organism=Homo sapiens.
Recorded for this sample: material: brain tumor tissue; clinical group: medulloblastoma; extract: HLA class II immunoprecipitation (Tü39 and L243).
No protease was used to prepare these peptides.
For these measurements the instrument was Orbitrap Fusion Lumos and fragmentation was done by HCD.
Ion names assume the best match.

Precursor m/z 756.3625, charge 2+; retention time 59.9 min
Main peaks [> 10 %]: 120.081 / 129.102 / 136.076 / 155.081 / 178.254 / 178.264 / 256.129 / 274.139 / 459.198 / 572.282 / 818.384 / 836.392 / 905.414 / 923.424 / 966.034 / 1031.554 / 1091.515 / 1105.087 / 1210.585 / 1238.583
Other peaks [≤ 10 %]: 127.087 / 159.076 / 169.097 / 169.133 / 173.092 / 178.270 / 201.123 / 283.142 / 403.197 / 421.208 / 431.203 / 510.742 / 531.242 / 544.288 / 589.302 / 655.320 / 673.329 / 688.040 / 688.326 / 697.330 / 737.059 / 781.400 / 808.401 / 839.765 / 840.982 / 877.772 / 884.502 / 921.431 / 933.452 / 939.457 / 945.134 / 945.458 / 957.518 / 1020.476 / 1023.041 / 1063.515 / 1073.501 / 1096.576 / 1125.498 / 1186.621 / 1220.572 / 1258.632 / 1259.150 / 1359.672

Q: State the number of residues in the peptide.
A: Peptide length = 14 residues.

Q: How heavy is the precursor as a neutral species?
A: Multiplying (m/z − 1.00728) by 2 gives a neutral mass of 1510.710 Da.

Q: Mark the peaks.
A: 120.081 [imm F], 127.087 [int(PG-CO)], 136.076 [imm Y], 155.081 [int(PG)], 159.076 [b2], 169.097 [int(PA)], 256.129 [y3-H2O], 274.139 [y3], 403.197 [y4-H2O], 421.208 [y4], 431.203 [a4], 459.198 [b4], 510.742 [b9²⁺], 544.288 [a5], 572.282 [b5], 589.302 [y6], 655.320 [b6-H2O], 673.329 [b6], 808.401 [a7], 818.384 [b7-H2O], 836.392 [b7], 905.414 [b8-H2O], 923.424 [b8], 1020.476 [b9], 1063.515 [a10], 1073.501 [b10-H2O], 1091.515 [b10], 1210.585 [a11], 1220.572 [b11-H2O], 1238.583 [b11]

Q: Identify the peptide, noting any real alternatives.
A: GTYHITYSPAFPGT
P(correct): 0.99